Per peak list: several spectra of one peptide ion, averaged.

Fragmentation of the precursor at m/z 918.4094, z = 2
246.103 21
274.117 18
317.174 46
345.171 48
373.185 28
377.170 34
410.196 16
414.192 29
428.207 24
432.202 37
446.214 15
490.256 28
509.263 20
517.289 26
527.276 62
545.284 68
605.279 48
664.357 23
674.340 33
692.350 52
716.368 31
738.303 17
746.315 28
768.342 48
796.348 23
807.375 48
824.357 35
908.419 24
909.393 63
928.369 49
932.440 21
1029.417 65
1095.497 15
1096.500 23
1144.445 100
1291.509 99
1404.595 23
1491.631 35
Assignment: TSGVSLFDTC[+57.0215]YDLSDR, secure
Mods: carbamidomethylation on C10
Chemical formula: C77H118N20O30S
Monoisotopic mass: 1834.8043 Da
Backbone bonds with an ion: 12 of 15
Order not fixed by the main ion series: T1-S2, S14-R16
Annotated peaks: 1144.45 = y9, 1291.51 = y10, 545.28 = b6, 1029.42 = y8, 909.39 = prec-H2O^2+, 527.28 = b6-H2O, 692.35 = b7, 928.37 = y7, 807.38 = b8, 345.17 = b4, 768.34 = y6, 605.28 = y5, 317.17 = a4, 432.20 = b5, 1491.63 = y12, 824.36 = y14^2+, 377.17 = y3, 674.34 = b7-H2O, 414.19 = b5-H2O, 490.26 = y4, 746.32 = y12^2+, 517.29 = a6, 908.42 = b9, 664.36 = a7, 1404.60 = y11, 246.10 = b3

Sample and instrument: The sample is from Zea mays. Spectra were acquired by CID fragmentation.